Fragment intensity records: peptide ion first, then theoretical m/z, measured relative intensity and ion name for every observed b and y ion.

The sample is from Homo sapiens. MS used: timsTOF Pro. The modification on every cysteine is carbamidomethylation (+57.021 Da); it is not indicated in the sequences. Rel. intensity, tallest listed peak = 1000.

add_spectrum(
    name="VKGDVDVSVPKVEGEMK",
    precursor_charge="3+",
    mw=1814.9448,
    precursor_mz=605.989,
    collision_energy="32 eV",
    peak_mz=[278.153,307.661,400.219,400.711,459.242,464.217,552.292,593.260,601.826,614.314,659.340,692.328,705.385,708.874,713.383,766.387,794.898,800.415,820.423,858.945,899.483,917.476,996.536,1016.544,1103.577],
    i=[643,343,543,686,614,1000,286,371,671,443,571,557,371,886,957,143,329,300,157,514,329,843,314,143,171],
    assignment=["y2","b6²⁺","b4","b8²⁺","y8²⁺","y4","y10²⁺","y5","y11²⁺","b6","y12²⁺","y6","b14²⁺","y13²⁺","b7","y14²⁺","y15²⁺","b8","y7","y16²⁺","b9","y8","b10","y9","y10"]
)

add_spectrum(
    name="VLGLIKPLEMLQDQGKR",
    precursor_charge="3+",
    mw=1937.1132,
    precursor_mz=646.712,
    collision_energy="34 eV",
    peak_mz=[213.160,270.181,360.235,366.193,383.265,422.735,488.256,488.294,496.349,547.836,552.777,603.321,624.444,657.845,721.497,721.893,731.379,778.435,834.581,834.977,844.464,863.488,882.508,920.030,963.624,975.504,1094.664,1104.547,1217.631,1314.683],
    i=[142,645,325,373,278,461,491,367,355,189,65,757,290,793,65,888,1000,414,272,509,59,811,337,337,426,154,160,225,65,124],
    assignment=["b2","b3","y3","y6²⁺","b4","y7²⁺","y8²⁺","y4","b5","b10²⁺","y9²⁺","y5","b6","y11²⁺","b7","y12²⁺","y6","y13²⁺","b8","y14²⁺","y7","y15²⁺","b16²⁺","y16²⁺","b9","y8","b10","y9","y10","y11"]
)

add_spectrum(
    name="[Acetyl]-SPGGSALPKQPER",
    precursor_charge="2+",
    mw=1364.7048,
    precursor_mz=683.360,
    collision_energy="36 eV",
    peak_mz=[227.103,284.124,341.146,709.352,837.446,1025.574,1062.558,1082.595],
    i=[1000,280,468,280,199,419,280,306],
    assignment=["b2","b3","b4","b8","b9","y9","b11","y10"]
)

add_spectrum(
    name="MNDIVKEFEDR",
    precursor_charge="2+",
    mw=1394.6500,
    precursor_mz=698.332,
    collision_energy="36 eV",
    peak_mz=[246.091,290.146,361.118,419.188,474.202,566.257,573.270,695.299,701.365,823.394,830.408,922.463,977.476,1035.547,1106.519,1150.574,1221.546,1264.617],
    i=[172,172,1000,265,178,488,135,383,151,452,63,395,72,33,33,30,33,84],
    assignment=["b2","y2","b3","y3","b4","y4","b5","y5","b6","y6","b7","y7","b8","y8","b9","y9","b10","y10"]
)